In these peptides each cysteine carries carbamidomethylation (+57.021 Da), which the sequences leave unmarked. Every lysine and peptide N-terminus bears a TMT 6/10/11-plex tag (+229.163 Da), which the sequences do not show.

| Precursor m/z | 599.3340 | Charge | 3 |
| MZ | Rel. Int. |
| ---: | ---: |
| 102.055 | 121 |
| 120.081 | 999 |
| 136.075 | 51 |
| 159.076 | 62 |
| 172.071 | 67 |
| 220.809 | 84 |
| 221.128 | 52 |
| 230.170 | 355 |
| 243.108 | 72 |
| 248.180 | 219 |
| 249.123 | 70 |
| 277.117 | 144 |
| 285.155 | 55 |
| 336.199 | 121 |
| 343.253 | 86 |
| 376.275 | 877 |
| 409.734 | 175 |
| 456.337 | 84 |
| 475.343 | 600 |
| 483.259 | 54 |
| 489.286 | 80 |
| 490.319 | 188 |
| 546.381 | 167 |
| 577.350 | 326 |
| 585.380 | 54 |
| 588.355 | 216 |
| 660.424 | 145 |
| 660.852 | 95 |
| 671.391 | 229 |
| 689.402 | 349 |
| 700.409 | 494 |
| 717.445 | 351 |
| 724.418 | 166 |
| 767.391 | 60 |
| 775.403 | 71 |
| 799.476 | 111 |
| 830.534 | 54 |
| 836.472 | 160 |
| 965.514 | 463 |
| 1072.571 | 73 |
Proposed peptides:
1) LIEDVSN[+0.9840]AFSNK, strong, 95%
Modified residues: deamidation on N7
Calculated monoisotopic mass: 1794.9769 Da
Cleavages seen: 9 of 11
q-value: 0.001
Taxon: Oceanidesulfovibrio marinus
Residues the ladder does not order: S6-A8
Assigned peaks: 102.055 [Imm-E], 120.081 [Imm-F], 230.170 [whole tag], 343.253 [b1], 376.275 [y1], 456.337 [b2], 490.319 [y2], 577.350 [y3], 585.380 [b3], 700.409 [b4], 724.418 [y4], 799.476 [b5], 1072.571 [b8]

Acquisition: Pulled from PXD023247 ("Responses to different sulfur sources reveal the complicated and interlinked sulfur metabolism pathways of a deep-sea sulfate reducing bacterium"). Source species: Oceanidesulfovibrio marinus. Sample conditions: run type: fraction series; strain: CS1; material: cells. The proteins were cleaved with trypsin. Fragmentation by HCD; spectra measured on Q Exactive Plus.